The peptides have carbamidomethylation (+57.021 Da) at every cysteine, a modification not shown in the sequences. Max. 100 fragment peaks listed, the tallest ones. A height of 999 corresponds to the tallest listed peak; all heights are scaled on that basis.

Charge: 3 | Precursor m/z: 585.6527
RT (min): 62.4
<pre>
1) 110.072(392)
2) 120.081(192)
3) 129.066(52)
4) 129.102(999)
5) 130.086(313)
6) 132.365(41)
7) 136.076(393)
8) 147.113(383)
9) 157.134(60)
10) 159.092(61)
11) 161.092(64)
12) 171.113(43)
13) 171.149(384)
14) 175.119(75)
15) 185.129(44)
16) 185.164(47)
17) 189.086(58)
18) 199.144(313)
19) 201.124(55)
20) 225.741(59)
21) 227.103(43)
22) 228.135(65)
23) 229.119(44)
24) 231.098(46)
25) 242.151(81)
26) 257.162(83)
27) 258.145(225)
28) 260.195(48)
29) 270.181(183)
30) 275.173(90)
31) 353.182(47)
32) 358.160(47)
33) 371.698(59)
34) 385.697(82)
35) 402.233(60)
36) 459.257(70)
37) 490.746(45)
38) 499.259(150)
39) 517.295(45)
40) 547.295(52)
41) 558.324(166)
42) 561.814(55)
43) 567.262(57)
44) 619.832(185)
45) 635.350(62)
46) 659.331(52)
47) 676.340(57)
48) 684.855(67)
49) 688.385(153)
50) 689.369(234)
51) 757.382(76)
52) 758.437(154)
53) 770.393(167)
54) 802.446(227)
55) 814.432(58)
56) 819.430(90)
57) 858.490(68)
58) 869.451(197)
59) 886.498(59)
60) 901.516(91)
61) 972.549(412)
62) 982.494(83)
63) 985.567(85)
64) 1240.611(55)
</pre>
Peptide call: KLDEFHVQLQELQK 99%
Modifications: none
Formula: C79H127N21O24
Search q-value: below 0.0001
Stretches of unproven order: K1-L2, D3-E4, L9-Q10, E11-L12
Peak assignments: {"110.072": "imm(H)", "120.081": "imm(F)", "129.102": "y1-H2O", "130.086": "y1-NH3", "147.113": "y1", "257.162": "y2-H2O", "258.145": "y2-NH3", "275.173": "y2", "358.160": "internal LDE", "385.697": "b6++", "490.746": "b8-NH3++", "499.259": "b8++", "517.295": "y4", "547.295": "b9-NH3++", "561.814": "y9++", "619.832": "b10++", "635.350": "y10++", "757.382": "y12++", "758.437": "y6", "770.393": "b6", "869.451": "b7", "886.498": "y7", "985.567": "y8"}
Looks chimeric with: VVAVIMVGGPTK (2+, m/z 585.85): b2 199.144, b3 270.181, y4 402.233, y5 459.257, y6 558.324, y7 689.369, y8 802.446, y9 901.516, y10 972.549

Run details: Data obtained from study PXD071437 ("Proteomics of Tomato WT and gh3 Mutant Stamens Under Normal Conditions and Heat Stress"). The sample originates from Solanum lycopersicum. Proteomes of tomato Micro-Tom wild type and gh3 mutant stamens are compared. Stamens from 10 mm buds were sampled under normal conditions and after 5 days of heat stress. The design tests genotype and heat effects. Conditions of this sample: strain: Micro-Tom; material: stamens from 10 mm floral buds. The peptides come from proteins digested with trypsin. Instrument used: Q Exactive.